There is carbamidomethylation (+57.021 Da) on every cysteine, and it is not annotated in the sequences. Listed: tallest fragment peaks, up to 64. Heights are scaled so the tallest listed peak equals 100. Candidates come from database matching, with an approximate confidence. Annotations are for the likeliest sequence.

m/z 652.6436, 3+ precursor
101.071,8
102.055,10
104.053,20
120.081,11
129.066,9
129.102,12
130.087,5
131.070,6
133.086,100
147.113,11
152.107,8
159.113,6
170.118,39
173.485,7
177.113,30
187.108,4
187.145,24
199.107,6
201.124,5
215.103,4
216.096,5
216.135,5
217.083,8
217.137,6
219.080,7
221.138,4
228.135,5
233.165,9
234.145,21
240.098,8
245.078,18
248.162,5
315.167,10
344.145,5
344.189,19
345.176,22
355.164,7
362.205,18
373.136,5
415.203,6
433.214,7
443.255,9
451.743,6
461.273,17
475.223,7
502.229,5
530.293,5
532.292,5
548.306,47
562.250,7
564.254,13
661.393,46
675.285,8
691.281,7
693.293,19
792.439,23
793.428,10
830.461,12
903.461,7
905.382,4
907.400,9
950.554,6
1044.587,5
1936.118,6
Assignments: 147.11 = y(1), 234.15 = y(2), 362.21 = y(3), 461.27 = y(4), 548.31 = y(5), 661.39 = y(6), 792.44 = y(7), 219.08 = b(2), 564.25 = b(4), 693.29 = b(5), 907.40 = b(7), 129.10 = y(1)-H2O, 130.09 = y(1)-NH3, 216.14 = y(2)-H2O, 344.19 = y(3)-H2O, 345.18 = y(3)-NH3, 443.26 = y(4)-H2O, 530.29 = y(5)-H2O, 903.46 = y(8)-NH3, 451.74 = y(8)-H2O 2+, 675.29 = b(5)-H2O, 159.11 = internal-SV-CO, 187.11 = internal-SV, 201.12 = internal-LS, 215.10 = internal-VD, 217.08 = internal-DE-CO, 228.14 = internal-VQ, 245.08 = internal-DE, 315.17 = internal-SVQ, 344.15 = internal-EVD, 373.14 = internal-DEQ, 415.20 = internal-SMK(+86.04)-H2O, 433.21 = internal-SMK(+86.04), 475.22 = internal-MK(+86.04)E, 101.07 = imm Q, 102.06 = imm E, 104.05 = imm M
Call: MSMK(+86.04)EVDEQMLSVQSK
Match confidence: high
Mods: hydroxyisobutyrylation on K4; Elemental formula: C80H138N20O30S3; Calculated monoisotopic mass: 1954.9050 Da; Error: +2.0 ppm; Protein match: Tubulin beta-4A chain (Tubb4a, Q9D6F9); Organism: Mus musculus

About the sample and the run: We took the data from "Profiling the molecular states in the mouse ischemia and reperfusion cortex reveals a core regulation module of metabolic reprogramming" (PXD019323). The sample analysed here came from Mus musculus. The enzyme used for digestion was trypsin. MS instrument: Q Exactive Plus | fragmentation: HCD.